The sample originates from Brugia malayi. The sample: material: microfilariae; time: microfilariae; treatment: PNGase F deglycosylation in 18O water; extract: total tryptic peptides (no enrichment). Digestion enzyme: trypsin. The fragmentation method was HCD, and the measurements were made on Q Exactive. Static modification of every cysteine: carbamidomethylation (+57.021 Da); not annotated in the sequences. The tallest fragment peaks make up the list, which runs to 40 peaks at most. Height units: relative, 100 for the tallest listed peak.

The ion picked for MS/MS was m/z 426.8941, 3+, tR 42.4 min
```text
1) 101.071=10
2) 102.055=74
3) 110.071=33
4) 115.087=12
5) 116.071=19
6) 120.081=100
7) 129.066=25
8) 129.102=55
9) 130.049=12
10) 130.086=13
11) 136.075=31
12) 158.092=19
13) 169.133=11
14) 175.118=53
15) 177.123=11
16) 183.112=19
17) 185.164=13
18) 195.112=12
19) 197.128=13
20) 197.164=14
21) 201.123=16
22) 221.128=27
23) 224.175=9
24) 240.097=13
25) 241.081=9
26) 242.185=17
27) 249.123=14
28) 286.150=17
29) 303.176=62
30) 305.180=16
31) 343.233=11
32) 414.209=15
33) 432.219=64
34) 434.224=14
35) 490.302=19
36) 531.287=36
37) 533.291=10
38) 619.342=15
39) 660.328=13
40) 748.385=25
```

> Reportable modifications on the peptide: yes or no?
No.

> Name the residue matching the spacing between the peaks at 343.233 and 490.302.
The spacing comes out at 147.069. That corresponds to phenylalanine (F), residue mass 147.068.

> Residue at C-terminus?
R (arginine).

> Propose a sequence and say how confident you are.
1. KLTFEEVEQR	99%

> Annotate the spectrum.
101.071 → immonium Q
102.055 → immonium E
120.081 → immonium F
158.092 → y1-NH3
175.118 → y1
221.128 → internal TF-CO
224.175 → b2-H2O
242.185 → b2
249.123 → internal TF
286.150 → y2-NH3
303.176 → y2
343.233 → b3
414.209 → y3-H2O
432.219 → y3
490.302 → b4
531.287 → y4
619.342 → b5
660.328 → y5
748.385 → b6

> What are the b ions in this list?
b2, b3, b4, b5 and b6.